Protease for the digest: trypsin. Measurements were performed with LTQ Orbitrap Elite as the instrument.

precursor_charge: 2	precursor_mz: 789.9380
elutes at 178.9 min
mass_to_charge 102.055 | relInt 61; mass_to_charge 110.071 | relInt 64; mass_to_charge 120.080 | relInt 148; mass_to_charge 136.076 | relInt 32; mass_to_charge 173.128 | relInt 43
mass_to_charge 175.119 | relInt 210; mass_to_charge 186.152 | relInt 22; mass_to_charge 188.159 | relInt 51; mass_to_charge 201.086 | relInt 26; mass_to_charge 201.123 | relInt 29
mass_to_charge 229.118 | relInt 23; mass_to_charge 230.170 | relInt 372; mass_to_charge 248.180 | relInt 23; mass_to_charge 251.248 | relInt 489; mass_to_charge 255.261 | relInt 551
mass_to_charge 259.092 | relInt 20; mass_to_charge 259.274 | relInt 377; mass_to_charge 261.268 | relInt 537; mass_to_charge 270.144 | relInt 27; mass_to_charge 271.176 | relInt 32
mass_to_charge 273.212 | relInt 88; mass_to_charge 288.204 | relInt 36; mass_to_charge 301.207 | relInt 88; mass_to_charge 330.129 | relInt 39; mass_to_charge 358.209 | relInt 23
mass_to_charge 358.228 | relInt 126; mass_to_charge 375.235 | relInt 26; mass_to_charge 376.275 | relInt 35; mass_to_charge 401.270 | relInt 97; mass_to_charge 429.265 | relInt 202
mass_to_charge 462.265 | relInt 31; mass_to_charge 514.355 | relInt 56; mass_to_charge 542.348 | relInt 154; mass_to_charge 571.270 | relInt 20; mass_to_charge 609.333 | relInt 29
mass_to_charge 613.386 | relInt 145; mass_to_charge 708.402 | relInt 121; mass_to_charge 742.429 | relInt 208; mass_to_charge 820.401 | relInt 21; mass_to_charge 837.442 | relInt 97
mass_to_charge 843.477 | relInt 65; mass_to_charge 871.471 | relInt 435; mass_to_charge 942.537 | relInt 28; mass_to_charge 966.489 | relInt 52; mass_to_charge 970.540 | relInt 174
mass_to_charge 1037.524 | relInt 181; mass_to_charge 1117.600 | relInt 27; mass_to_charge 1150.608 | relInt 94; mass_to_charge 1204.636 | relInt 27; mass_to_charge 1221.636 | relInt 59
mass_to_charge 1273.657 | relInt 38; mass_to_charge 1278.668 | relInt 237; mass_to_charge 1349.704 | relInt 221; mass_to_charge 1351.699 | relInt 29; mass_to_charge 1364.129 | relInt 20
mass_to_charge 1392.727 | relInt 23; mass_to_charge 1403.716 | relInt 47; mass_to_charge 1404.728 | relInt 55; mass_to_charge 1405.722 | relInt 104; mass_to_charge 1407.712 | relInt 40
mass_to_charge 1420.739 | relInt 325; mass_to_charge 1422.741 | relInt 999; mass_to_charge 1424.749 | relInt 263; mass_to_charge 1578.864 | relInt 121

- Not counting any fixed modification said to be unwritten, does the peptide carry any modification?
  Yes: a TMT 6/10/11-plex tag on the N-terminus.

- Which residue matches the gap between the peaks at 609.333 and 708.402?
  Taking the difference yields 99.069, in agreement with valine (V), residue mass 99.068.

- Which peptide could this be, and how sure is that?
    (tmt)-AGAIAEEVFSSIR: confident

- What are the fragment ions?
  y1 = 175.119, y2 = 288.204, y3 = 375.235, y4 = 462.265, y5 = 609.333, y6 = 708.402, y7 = 837.442, y8 = 966.489, y9 = 1037.524, y10 = 1150.608, y11 = 1221.636, y12 = 1278.668, b1 = 301.207, b2 = 358.228, b3 = 429.265, b4 = 542.348, b5 = 613.386, b6 = 742.429, b7 = 871.471, b8 = 970.540, b9 = 1117.600, b10 = 1204.636, y2-NH3 = 271.176, y3-NH3 = 358.209, b11-H2O = 1273.657, a1 = 273.212, a3 = 401.270, a4 = 514.355, a7 = 843.477, precursor = 1578.864, AEE internal = 330.129, Imm-E = 102.055, Imm-F = 120.080, intact tag = 230.170

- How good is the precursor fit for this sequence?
  The error is -0.1 ppm, given a calculated m/z of 789.9381.

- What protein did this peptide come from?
  ATP-binding cassette, subfamily B (MDR/TAP), member 1 (MGAL_10B000800, A0A8B6DW57), residues 302 to 314 (shared; other genes: 2).